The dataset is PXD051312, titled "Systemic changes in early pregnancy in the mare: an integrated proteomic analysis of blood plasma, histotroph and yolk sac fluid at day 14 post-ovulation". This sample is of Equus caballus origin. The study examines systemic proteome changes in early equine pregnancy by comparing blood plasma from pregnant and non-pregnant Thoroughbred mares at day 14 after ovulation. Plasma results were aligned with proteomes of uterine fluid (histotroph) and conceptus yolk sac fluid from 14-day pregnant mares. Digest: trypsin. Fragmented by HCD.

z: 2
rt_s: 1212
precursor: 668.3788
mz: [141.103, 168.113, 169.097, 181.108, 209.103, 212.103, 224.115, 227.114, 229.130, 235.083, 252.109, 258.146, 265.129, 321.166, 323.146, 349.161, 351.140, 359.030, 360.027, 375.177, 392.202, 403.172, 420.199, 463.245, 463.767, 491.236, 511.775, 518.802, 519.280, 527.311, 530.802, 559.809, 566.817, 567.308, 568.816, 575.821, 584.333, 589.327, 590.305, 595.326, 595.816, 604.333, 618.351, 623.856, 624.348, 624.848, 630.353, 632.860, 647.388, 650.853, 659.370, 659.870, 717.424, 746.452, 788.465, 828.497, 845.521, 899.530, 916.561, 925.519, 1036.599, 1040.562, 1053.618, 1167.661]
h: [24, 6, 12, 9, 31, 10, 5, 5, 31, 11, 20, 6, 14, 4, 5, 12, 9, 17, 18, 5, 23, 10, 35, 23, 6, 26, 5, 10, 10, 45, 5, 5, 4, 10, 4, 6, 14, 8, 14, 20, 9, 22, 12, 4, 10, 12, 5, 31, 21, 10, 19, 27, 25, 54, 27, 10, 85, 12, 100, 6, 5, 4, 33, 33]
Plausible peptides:
#1 APNHAVVSRKEK (99%)
Modified residues: none
Calculated mass: 1334.7419 Da
Mass error: +0.9 ppm
Matched intensity: 73%
Bonds covered: 9 of 11
Observed mass: 1334.743 Da
Order not shown by the fragments: S8-K10
Identified fragments:
* 141.103 = a2
* 169.097 = b2
* 181.108 = HA-CO internal
* 209.103 = HA internal
* 212.103 = PN internal
* 224.115 = NH-CO internal
* 252.109 = NH internal
* 258.146 = y2-H2O
* 265.129 = b3-H2O
* 323.146 = NHA internal
* 349.161 = PNH internal
* 392.202 = a4
* 403.172 = b4-NH3
* 420.199 = b4
* 491.236 = b5
* 518.802 = y9-NH3^2+
* 527.311 = y9^2+
* 530.802 = b10^2+
* 575.821 = y10-NH3^2+
* 584.333 = y10^2+
* 590.305 = b6
* 595.326 = b11^2+
* 623.856 = y11-H2O^2+
* 624.348 = y11-NH3^2+
* 624.848 = y11-NH3^2+ M+1
* 630.353 = y5-NH3
* 632.860 = y11^2+
* 647.388 = y5
* 659.370 = precursor-H2O^2+
* 659.870 = precursor-NH3^2+
* 746.452 = y6
* 828.497 = y7-NH3
* 845.521 = y7
* 899.530 = y8-NH3
* 916.561 = y8
* 1036.599 = y9-NH3
* 1053.618 = y9
* 1167.661 = y10